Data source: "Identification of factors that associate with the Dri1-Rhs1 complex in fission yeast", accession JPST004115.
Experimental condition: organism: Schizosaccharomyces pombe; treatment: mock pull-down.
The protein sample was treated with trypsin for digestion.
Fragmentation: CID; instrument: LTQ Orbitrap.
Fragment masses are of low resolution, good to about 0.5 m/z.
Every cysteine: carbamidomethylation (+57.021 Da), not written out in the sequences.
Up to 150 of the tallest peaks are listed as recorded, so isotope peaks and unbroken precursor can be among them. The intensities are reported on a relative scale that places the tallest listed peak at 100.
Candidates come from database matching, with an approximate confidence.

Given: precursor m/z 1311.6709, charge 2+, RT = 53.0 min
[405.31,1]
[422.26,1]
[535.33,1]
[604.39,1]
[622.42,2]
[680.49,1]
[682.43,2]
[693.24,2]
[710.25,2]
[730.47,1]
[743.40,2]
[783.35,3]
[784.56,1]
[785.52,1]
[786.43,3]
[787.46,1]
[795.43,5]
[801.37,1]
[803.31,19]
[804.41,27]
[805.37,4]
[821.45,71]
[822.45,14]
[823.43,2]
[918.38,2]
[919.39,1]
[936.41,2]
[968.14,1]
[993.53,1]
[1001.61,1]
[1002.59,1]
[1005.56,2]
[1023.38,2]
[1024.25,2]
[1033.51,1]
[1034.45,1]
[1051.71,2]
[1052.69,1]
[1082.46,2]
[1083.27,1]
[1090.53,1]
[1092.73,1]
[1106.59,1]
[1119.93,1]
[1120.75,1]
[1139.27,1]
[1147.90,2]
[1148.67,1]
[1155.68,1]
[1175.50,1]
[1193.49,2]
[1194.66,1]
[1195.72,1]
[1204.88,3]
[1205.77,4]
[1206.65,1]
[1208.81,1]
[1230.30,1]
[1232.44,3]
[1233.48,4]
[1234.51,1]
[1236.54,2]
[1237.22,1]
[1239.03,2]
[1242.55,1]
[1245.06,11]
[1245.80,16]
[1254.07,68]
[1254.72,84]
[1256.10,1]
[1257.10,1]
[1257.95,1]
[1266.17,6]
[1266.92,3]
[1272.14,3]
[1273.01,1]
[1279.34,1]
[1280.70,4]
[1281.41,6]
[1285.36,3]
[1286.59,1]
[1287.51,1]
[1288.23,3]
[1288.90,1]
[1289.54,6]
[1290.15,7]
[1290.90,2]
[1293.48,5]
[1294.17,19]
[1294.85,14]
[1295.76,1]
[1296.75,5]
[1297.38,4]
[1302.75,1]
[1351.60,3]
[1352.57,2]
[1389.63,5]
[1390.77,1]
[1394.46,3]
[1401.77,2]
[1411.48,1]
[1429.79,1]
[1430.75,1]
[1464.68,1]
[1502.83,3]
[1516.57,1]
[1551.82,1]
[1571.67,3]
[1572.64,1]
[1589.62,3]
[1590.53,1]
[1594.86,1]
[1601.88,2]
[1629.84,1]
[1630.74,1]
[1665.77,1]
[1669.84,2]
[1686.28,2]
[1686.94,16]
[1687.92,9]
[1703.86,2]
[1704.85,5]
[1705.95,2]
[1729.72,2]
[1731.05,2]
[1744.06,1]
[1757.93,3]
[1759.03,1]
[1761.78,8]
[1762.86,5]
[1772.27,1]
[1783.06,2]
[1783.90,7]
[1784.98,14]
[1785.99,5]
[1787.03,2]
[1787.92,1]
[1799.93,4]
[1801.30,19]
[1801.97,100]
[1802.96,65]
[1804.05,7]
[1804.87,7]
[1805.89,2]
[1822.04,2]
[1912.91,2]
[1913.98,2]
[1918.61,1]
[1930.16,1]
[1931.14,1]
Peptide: DFLM(ox)AQTPLSLPVSLGDQASISCR
Estimated confidence: highly likely
PTMs: oxidation on M4
Chemical formula: C112H184N30O38S2
Theoretical neutral mass: 2621.2829 Da
Error: +16.9 ppm
Matched intensity: 54%
Bonds covered: 7 of 23
Precursor neutral mass: 2621.327 Da
Stretches of unproven order: F2-T7, P8-S10, P12-G16, A19-R24
Peak annotations: y6 at 693.24 | y7 at 821.45 | y13 at 1389.63 | y14 at 1502.83 | y17 at 1799.93 | y23++ at 1254.07 | b11 at 1233.48 | b16 at 1686.94 | b17 at 1801.97 | y7-H2O at 803.31 | y7-NH3 at 804.41 | y8-H2O at 918.38 | y23-H2O++ at 1245.06 | b17-H2O at 1783.90 | b17-NH3 at 1784.98 | a9 at 1005.56 | a11 at 1205.77 | y7 13C at 822.45 | y8-H2O 13C at 919.39 | b11 13C at 1234.51 | y13 13C at 1390.77 | b16 13C at 1687.92 | b17-NH3 13C at 1785.99 | b17 13C at 1802.96